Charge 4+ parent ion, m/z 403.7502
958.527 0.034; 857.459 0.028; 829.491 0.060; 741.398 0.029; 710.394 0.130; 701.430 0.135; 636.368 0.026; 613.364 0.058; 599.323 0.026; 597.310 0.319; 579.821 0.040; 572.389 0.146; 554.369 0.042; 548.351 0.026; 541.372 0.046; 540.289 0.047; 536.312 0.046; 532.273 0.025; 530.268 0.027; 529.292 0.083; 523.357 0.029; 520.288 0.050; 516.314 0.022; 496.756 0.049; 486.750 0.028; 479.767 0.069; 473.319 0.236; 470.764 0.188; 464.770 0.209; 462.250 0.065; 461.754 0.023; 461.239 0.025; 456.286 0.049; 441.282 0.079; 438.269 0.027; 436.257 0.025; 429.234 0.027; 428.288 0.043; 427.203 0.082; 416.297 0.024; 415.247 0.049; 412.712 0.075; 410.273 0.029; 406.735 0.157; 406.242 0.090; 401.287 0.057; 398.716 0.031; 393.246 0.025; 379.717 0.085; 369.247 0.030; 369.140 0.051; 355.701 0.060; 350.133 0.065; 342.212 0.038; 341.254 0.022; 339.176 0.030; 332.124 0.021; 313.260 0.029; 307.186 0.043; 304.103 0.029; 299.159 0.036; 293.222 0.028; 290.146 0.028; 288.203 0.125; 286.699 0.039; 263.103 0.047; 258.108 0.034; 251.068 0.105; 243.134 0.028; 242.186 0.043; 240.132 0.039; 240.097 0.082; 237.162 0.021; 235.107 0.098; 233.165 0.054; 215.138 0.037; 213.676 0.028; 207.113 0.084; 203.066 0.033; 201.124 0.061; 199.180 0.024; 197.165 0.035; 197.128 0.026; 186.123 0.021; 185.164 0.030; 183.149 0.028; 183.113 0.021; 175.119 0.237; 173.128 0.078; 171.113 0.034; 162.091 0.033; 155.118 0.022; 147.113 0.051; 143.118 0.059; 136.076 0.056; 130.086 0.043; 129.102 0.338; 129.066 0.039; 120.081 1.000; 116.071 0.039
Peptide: IKVLSLEQEVGKLR
Reliability: high, 99%
Close rivals: none in contention
Formula: C72H130N20O21; Calculated mass: 1610.9719 Da; Error: -0.2 ppm; Explained intensity: 29%; Bond coverage: 12 of 13; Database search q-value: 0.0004; Measured neutral mass: 1610.972 Da; Order taken from the database: I1-K2
Matched peaks:
- y1, 175.12
- y4++, 237.16
- b2, 242.19
- y5++, 286.70
- y2, 288.20
- a3, 313.26
- b3, 341.25
- y6-H2O++, 342.21
- y7-H2O++, 406.24
- y7-NH3++, 406.74
- y7++, 415.25
- y3, 416.30
- internal KVLS, 428.29
- b8++, 456.29
- y8-H2O++, 470.76
- y4, 473.32
- y8++, 479.77
- b5-H2O, 523.36
- y9++, 536.31
- b5, 541.37
- y5, 572.39
- y10++, 579.82
- y11++, 636.37
- y6, 701.43
- y7, 829.49
- y8, 958.53
Probably co-isolated: FSDFLGLHDR (3+, m/z 402.87): b2 235.11, y2 290.15, b3 350.13, y3 427.20, y4 540.29, y5 597.31, y6 710.39, y7 857.46

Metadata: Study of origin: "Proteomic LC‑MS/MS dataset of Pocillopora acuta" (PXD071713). The origin of the sample is Pocillopora acuta. Sample details: material: whole larvae (pool of 10); time: planula larva. Peptides were produced with trypsin as the protease. Note that the data were acquired on Q Exactive HF with HCD fragmentation.